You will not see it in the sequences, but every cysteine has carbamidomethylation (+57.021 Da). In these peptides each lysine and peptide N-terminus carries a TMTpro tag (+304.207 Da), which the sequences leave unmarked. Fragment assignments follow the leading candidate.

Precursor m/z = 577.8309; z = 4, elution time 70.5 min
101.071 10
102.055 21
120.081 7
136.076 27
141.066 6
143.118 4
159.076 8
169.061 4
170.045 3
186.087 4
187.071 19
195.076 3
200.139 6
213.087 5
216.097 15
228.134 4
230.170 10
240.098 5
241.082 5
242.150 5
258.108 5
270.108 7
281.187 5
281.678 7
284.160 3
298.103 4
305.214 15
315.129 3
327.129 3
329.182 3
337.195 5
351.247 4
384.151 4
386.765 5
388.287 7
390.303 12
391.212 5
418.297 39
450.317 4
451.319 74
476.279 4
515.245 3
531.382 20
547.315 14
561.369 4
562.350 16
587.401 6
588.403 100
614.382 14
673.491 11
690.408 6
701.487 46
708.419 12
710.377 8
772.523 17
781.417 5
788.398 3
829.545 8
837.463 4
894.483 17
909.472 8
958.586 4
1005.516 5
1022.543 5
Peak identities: y1 +K (451.319), y3 +EQ (708.419), y4 +E (837.463), y5 +G (894.483), y6 +Q (1022.543), b1 +L (418.297), b2 +I (531.382), b3 +G (588.403), b4 +L (701.487), b5 +A (772.523), b6 +G (829.545), b7 +E (958.586), y2-H2O (561.369), y2-NH3 (562.350), y2-NH3²⁺ (281.678), y3-H2O (690.408), y6-NH3 (1005.516), a1 (390.303), a4 (673.491), int GE-CO (159.076), int GE-H2O (169.061), int QG (186.087), int GE (187.071), int NI-CO (200.139), int TN (216.097), int NI (228.134), int EQ-H2O (240.098), int IQ (242.150), int EQ (258.108), int QGE (315.129), int TNI (329.182), Q immonium (101.071), E immonium (102.055), cleaved tag (305.214)
Top hit: LIGLAGETNIQGEEQK
Chance of being right: 99%
Mods: only the fixed ones
Elemental formula: C88[13C]14H172N22[15N]4O33
Calculated monoisotopic mass: 2307.2931 Da
Share of listed intensity explained: 74%
Backbone bonds with an ion: 12 of 15
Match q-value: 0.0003
Stretches of unproven order: T8-I10, E14-Q15
Likely interfering peptide: GNAYAQIAIGTDDVYK, charge 4, m/z 577.57; its peaks: b2 (476.279), b3 (547.315), y2 (614.382), b4 (710.377), b5 (781.417), b6 (909.472)

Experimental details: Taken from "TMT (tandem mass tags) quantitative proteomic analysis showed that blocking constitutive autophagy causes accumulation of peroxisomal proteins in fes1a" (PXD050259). Source species: Arabidopsis thaliana. Recorded for this sample: material: seedlings; medium: MS solid medium. The proteins underwent trypsin digestion. How were the spectra acquired? On Q Exactive HF, using HCD.